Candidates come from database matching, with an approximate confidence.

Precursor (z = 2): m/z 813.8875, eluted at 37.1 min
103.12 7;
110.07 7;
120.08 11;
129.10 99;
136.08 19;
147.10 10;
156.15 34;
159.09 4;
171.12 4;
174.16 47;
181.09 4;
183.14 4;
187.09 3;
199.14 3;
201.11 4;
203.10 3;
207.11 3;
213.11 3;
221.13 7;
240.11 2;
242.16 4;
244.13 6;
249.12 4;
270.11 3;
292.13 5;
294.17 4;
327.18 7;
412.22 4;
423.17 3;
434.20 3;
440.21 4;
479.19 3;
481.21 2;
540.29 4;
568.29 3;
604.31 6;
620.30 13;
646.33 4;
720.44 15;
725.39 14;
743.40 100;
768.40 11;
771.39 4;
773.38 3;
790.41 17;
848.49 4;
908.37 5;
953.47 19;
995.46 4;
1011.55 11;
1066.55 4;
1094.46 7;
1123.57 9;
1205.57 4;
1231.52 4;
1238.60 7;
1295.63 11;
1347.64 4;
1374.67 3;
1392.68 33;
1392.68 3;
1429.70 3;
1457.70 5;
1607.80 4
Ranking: {"FSPGN[Deamidated]GLYAVSVGSDR": "very high"}
Chemical formula: C71H107N19O25; Theoretical neutral mass: 1625.7686 Da; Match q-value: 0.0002; Observed mass: 1625.760 Da; Order not shown by the fragments: F1-S2, A9-V10, S11-V12, G13-R16
Marked peaks:
- 120.08: immonium F
- 136.08: immonium Y
- 207.11: a2
- 244.13: internal-SVG
- 270.11: internal-PGN[Deamidated]
- 434.20: y4
- 440.21: internal-PGN[Deamidated]GL
- 620.30: y6
- 773.38: y8-NH3
- 790.41: y8
- 953.47: y9
- 1066.55: y10
- 1123.57: y11
- 1238.60: y12
- 1295.63: y13
- 1374.67: y14-H2O
- 1392.68: y14

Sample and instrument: Proteolysis: trypsin.